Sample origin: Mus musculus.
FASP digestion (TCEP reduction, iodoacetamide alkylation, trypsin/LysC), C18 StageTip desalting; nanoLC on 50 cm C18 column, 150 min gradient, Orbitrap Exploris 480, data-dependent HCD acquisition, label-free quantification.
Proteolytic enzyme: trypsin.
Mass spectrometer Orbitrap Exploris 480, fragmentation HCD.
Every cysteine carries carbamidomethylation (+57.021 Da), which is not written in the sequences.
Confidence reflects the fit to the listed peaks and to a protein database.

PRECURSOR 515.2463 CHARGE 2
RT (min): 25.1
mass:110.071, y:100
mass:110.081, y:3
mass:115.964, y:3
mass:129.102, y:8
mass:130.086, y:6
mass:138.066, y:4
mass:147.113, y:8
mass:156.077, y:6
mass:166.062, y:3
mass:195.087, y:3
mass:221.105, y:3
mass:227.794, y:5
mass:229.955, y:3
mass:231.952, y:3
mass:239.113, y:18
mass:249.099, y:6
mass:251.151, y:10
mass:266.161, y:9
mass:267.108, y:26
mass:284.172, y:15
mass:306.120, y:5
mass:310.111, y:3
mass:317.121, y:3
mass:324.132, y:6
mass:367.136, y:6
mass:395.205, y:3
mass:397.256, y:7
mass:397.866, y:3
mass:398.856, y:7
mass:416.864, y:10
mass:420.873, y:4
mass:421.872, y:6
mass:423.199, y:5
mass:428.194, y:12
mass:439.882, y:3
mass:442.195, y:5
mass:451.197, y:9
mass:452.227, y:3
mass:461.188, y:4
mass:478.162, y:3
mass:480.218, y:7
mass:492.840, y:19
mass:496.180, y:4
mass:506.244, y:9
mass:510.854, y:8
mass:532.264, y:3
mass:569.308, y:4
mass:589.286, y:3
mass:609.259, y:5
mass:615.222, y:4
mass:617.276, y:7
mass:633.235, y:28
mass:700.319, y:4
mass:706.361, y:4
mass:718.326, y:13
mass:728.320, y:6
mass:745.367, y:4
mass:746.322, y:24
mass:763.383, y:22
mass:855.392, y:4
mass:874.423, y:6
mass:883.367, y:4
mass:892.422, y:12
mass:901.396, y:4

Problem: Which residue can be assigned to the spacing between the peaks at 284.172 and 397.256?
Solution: Difference 113.084, in line with leucine or isoleucine (L/I) (residue mass 113.084).

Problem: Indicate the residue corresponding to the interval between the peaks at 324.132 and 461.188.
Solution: The gap equals 137.056 and corresponds to histidine (H), which has a residue mass of 137.059.

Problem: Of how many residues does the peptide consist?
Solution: A total of 9 residues.

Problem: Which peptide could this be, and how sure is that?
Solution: HEGHGDLHK
Conf.: firm, 99%

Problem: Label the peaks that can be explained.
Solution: 110.071 -> immonium H, 129.102 -> y1-H2O, 130.086 -> y1-NH3, 147.113 -> y1, 195.087 -> internal-GH, 239.113 -> a2, 249.099 -> b2-H2O, 251.151 -> internal-LH, 266.161 -> y2-H2O, 267.108 -> b2, 284.172 -> y2, 306.120 -> b3-H2O, 317.121 -> b6(2+), 324.132 -> b3, 367.136 -> internal-GHGD, 397.256 -> y3, 423.199 -> internal-HGDL, 442.195 -> b8(2+), 461.188 -> b4, 506.244 -> p-H2O(2+), 569.308 -> y5, 615.222 -> b6-H2O, 633.235 -> b6, 706.361 -> y6, 718.326 -> a7, 728.320 -> b7-H2O, 745.367 -> y7-H2O, 746.322 -> b7, 763.383 -> y7, 874.423 -> y8-H2O, 883.367 -> b8, 892.422 -> y8